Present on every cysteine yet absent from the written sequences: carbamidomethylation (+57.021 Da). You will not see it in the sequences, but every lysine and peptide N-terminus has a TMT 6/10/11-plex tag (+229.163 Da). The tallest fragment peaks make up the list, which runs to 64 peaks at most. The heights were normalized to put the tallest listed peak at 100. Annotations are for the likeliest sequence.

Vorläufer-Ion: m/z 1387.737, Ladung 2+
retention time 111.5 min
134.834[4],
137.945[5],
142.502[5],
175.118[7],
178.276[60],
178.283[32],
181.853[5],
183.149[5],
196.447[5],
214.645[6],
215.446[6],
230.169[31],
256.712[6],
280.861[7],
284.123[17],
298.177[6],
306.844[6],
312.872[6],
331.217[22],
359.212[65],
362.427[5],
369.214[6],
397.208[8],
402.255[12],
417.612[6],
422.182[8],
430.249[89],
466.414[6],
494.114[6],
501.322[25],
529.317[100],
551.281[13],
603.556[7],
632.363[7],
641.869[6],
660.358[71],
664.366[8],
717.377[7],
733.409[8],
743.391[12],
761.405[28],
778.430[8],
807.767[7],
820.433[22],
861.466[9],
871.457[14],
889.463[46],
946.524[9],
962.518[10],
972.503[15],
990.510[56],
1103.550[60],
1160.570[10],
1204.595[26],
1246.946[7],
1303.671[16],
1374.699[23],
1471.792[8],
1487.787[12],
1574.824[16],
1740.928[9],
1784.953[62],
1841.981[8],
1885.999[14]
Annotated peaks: {"175.118": "y1", "422.182": "y3", "820.433": "y7", "1103.550": "y10", "1204.595": "y11", "1303.671": "y12", "1374.699": "y13", "1487.787": "y14", "1574.824": "y15", "1784.953": "y17", "1885.999": "y18", "359.212": "b1", "430.249": "b2", "529.317": "b3", "660.358": "b4", "761.405": "b5", "889.463": "b6", "990.510": "b7", "1471.792": "b12", "743.391": "b5-H2O", "871.457": "b6-H2O", "972.503": "b7-H2O", "331.217": "a1", "402.255": "a2", "501.322": "a3", "632.363": "a4", "733.409": "a5", "861.466": "a6", "962.518": "a7", "284.123": "int. PGE", "298.177": "int. PLS", "369.214": "int. AVTP", "397.208": "int. PGEL", "230.169": "whole tag"}
Rank 1: EAVMTQTPLSLAVTPGELATISCR (prob. 0.99)
Mods: only the fixed ones | Chemical formula: C116[13C]4H205N30[15N]O39S2 | Calculated monoisotopic mass: 2773.4557 Da | Share of listed intensity explained: 77% | Bond coverage: 16 of 23 | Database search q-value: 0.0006 | Measured neutral mass: 2773.459 Da | Specificity: one end was not made by the enzyme | Order not fixed by the main ion series: P8-L9, P15-E17, L18-I21, S22-C23

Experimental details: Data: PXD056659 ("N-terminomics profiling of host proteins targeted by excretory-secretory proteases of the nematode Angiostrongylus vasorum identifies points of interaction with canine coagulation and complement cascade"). Species listed for the study: Canis lupus familiaris and Angiostrongylus vasorum. Sample conditions: material: serum; health: healthy; tmt channels: Angiostrongylus vasorum ESP-treated and PBS control, 5 dogs each; extract: post-polymer N-terminal peptides (TAILS). Proteins were digested with trypsin. Instrument and fragmentation method: Orbitrap Fusion Lumos, HCD.